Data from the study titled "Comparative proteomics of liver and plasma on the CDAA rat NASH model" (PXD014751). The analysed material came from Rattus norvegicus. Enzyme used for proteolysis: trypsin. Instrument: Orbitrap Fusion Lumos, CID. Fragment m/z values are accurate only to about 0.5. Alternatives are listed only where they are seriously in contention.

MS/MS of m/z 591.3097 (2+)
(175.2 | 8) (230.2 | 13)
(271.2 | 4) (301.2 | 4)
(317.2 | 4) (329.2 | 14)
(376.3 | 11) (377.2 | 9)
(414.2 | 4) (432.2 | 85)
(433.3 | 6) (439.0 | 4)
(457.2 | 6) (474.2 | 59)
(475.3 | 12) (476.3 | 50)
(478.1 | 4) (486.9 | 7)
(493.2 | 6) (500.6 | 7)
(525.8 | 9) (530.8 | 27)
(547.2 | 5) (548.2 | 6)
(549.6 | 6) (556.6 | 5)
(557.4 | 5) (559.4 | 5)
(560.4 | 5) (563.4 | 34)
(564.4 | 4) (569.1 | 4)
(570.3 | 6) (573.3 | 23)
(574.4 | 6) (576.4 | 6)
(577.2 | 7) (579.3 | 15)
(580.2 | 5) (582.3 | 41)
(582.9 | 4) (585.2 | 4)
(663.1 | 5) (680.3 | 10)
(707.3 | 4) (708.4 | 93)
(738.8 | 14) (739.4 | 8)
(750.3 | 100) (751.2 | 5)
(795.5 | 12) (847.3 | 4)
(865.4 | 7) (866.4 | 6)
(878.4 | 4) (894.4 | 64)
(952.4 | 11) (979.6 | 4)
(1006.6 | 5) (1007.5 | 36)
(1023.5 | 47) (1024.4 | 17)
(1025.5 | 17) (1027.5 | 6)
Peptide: (tmt)-SDFEWLR (0.99)
Modified residues: a TMT 6/10/11-plex tag on the N-terminus; Precursor error: -2.6 ppm; Explained intensity: 55%; Backbone bonds with an ion: 6 of 6; Protein match: Sorting nexin-3 (Snx3, Q5U211); Protein positions: 72-78; Measured neutral mass: 1180.605 Da; Cleavage: one end was not made by the enzyme; Stretches of unproven order: none
Peak annotations:
175.2: y1
474.2: y3
750.3: y5
865.4: y6
317.2: b1
432.2: b2
579.3: b3
708.4: b4
894.4: b5
1007.5: b6
271.2: y2-17
457.2: y3-17
847.3: y6-18
414.2: b2-18
680.3: a4
582.3: parent-18^2+
475.3: y3 13C
580.2: b3 13C
751.2: y5 13C